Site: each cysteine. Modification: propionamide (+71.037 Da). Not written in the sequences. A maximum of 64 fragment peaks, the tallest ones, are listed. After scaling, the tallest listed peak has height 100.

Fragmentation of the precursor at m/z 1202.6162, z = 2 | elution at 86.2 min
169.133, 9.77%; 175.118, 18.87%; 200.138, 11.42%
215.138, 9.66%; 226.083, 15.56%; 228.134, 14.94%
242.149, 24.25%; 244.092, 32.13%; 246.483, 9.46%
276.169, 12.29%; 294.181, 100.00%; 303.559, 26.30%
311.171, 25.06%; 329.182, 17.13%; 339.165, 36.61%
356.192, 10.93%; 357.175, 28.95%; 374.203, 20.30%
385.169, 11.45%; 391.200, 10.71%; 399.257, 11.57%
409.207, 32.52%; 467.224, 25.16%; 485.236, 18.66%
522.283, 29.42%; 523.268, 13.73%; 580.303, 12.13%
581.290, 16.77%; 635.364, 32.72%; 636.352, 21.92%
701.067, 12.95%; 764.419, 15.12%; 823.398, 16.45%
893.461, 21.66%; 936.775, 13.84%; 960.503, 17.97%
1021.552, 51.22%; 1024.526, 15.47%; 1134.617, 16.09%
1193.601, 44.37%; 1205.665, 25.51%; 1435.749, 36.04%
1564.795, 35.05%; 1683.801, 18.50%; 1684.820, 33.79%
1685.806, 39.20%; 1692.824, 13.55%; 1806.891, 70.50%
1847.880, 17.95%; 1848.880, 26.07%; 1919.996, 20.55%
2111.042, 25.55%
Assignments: 294.181 y2, 1806.891 y15, 1021.552 y8, 1193.601 p-H2O(2+), 339.165 b3-H2O, 1435.749 y12, 1564.795 y13, 635.364 y5, 409.207 y3, 244.092 b2, 522.283 y4, 357.175 b3, 2111.042 b18, 1205.665 y10, 467.224 b4-H2O, 242.149 internal LQ, 893.461 y7, 1919.996 y16, 485.236 b4, 960.503 y16(2+), 329.182 a3, 581.290 b5-NH3, 823.398 b7-NH3, 226.083 b2-H2O, 1024.526 y17(2+), 764.419 y6, 228.134 internal NL, 276.169 y2-H2O, 580.303 b5-H2O, 200.138 internal NL-CO, 356.192 internal NLQ, 391.200 y3-H2O
Top hit: ENLQLNQETEAIKEELLDFK
Estimated probability: 0.99
Chemical formula: C105H170N26O38
Calculated monoisotopic mass: 2403.2169 Da
Mass error: +0.4 ppm
Share of listed intensity explained: 70%
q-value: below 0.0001
Source protein: N-acetyltaurine hydrolase (PTER, A6QLJ8)
Location: 69-88

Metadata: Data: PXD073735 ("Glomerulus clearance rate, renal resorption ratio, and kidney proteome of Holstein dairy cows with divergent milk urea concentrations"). The material is from Bos taurus. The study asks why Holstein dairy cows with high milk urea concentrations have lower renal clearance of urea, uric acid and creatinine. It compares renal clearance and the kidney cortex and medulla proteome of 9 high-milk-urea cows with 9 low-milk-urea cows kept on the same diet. Sample details: strain: German Holstein; material: kidney cortex and medulla; medium: total mixed ration, 15% crude protein. Digestion: trypsin. The data come from Q Exactive HF.